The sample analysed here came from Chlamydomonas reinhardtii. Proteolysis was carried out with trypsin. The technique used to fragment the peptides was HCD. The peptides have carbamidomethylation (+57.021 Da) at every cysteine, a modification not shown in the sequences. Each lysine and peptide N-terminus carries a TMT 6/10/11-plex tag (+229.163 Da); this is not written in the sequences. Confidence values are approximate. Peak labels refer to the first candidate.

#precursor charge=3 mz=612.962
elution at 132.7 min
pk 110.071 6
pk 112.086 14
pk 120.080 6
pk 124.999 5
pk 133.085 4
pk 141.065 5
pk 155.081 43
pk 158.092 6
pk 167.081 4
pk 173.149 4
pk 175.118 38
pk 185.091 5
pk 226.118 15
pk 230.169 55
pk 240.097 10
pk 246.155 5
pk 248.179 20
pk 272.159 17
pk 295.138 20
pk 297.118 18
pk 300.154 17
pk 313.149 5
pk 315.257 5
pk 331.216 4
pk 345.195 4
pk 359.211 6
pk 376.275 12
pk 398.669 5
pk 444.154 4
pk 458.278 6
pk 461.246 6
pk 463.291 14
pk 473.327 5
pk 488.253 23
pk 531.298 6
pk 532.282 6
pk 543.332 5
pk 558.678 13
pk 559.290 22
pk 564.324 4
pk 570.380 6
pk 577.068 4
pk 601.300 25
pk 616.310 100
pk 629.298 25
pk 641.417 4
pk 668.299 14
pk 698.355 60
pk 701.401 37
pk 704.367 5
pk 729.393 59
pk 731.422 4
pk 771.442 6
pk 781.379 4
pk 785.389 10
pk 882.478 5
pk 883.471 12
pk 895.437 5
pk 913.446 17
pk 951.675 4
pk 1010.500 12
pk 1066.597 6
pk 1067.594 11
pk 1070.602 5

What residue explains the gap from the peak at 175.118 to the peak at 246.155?
The gap comes to 71.037. The residue that fits is alanine (A), residue mass 71.037.

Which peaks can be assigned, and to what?
  175.118 y1 +R
  246.155 y2 +A
  461.246 y4 +TN
  532.282 y5 +A
  398.669 y7 2+ +PS[Phospho]
  359.211 b1 +E
  488.253 b2 +E
  559.290 b3 +A
  616.310 b4 +G
  729.393 b5 +L
  883.471 b7 +PG
  158.092 y1-NH3
  601.300 y6-H3PO4
  698.355 y7-H3PO4
  785.389 y8-H3PO4
  913.446 y10-H3PO4
  1010.500 y11-H3PO4
  331.216 a1
  531.298 a3
  701.401 a5
  155.081 PG internal
  167.081 SP-H2O internal
  185.091 SP internal
  226.118 PGA internal
  313.149 PGAS internal
  112.086 R-NH3 immonium
  230.169 whole tag

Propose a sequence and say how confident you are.
EEAGLPGASPS[Phospho]ATNAR (98%)